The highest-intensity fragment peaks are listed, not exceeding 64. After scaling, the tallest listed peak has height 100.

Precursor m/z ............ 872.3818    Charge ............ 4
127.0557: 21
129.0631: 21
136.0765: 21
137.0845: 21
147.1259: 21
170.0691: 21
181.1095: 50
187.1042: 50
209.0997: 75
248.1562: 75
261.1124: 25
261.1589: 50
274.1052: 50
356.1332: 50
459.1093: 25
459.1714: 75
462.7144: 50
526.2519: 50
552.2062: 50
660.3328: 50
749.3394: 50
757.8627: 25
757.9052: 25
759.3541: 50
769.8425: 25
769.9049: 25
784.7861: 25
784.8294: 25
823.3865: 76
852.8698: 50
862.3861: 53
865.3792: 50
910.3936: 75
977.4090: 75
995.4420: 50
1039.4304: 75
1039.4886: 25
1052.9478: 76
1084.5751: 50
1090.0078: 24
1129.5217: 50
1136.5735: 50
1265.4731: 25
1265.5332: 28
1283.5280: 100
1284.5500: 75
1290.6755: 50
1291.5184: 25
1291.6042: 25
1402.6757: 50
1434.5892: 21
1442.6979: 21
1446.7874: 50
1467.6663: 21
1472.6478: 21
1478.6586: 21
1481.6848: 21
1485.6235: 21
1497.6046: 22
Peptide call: HAPSVQMNYTPHDPEDLGDVDEDTPEAYDTK
Certainty: highly likely
PTMs: none
Theoretical neutral mass: 3485.4841 Da
Matched intensity: 38%
Backbone bonds with an ion: 12 of 30
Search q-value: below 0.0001
Measured neutral mass: 3485.498 Da
Order not shown by the fragments: H1-A2, P3-T10, P11-D13, P14-E15, L17-G18, D21-D23, P25-A27, Y28-D29, T30-K31
Interpreted peaks:
248.1562 y2
526.2519 y4
823.3865 y7
462.7144 y8^2
1283.5280 y11
1497.6046 y13
209.0997 b2
1129.5217 b10
1478.6586 b13
852.8698 b15^2
910.3936 b16^2
995.4420 b18^2
1052.9478 b19^2
1265.5332 y11-H2O
181.1095 a2
459.1714 int(DVDE)
136.0765 immonium Y

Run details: Sample details: organism: Schwanniomyces etchellsii; strain: CECT 11406; material: yeast cells. Digested with trypsin. MS used: TripleTOF 6600+.